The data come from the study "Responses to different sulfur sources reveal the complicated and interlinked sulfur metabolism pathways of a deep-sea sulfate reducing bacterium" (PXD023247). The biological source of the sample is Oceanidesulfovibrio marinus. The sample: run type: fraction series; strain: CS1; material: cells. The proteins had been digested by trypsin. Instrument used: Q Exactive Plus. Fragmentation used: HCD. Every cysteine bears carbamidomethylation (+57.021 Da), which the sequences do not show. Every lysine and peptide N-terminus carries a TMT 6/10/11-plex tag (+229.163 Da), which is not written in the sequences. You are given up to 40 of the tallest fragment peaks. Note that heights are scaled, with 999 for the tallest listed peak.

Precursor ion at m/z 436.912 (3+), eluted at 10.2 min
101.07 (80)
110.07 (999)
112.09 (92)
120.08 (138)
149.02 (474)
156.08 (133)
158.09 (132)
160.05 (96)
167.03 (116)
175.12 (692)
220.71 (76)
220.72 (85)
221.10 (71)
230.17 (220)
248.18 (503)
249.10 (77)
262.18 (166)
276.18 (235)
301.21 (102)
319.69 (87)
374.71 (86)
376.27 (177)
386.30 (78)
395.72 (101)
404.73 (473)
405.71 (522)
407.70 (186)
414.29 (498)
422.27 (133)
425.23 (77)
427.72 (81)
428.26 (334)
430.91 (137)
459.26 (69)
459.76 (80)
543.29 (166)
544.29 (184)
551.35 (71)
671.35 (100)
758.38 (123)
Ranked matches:
* ALHSQDGPVR (prob. 99%)
Chemical formula: C53[13C]4H94N17[15N]O17
Calculated mass: 1307.7149 Da
Backbone bonds with an ion: 7 of 9
Protein's organism: Oceanidesulfovibrio marinus
Peptide ends: one end was not made by the enzyme
Peak labels: 175.12 y1 | 428.26 y4 | 543.29 y5 | 671.35 y6 | 758.38 y7 | 301.21 b1 | 414.29 b2 | 551.35 b3 | 276.18 b3(2+) | 319.69 b4(2+) | 158.09 y1-NH3 | 374.71 b5-H2O(2+) | 386.30 a2 | 430.91 p-H2O(3+) | 101.07 immonium Q | 110.07 immonium H | 112.09 immonium R-NH3 | 230.17 cleaved tag